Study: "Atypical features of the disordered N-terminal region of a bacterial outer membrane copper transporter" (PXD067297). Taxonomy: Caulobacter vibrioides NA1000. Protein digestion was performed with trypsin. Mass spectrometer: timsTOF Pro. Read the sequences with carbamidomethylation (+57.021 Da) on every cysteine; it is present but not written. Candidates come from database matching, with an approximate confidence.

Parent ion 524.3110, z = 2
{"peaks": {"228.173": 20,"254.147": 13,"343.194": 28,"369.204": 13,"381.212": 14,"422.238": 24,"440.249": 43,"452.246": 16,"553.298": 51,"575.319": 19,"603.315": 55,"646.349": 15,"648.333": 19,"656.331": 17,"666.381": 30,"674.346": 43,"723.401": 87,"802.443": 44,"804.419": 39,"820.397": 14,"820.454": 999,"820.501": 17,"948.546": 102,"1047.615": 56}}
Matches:
* VKPGLTAYAK: confident
PTMs: none
Chemical formula: C49H82N12O13
Matched intensity: 87%
Cleavages seen: 7 of 9
Protein: TonB-dependent receptor (CCNA_02910, A0A0H3CBS1)
Protein positions: 323-332
Taxon: Caulobacter vibrioides
Observed mass: 1046.607 Da
Termini: one end was not made by the enzyme
Order taken from the database: Y8-K10
Fragment matches: 820.454 y8, 948.546 y9, 723.401 y7, 1047.615 precursor, 603.315 int PGLTAY, 553.298 y5, 802.443 y8-H2O, 440.249 int PGLTA, 666.381 y6, 343.194 int GLTA, 228.173 b2, 452.246 y4, 381.212 y3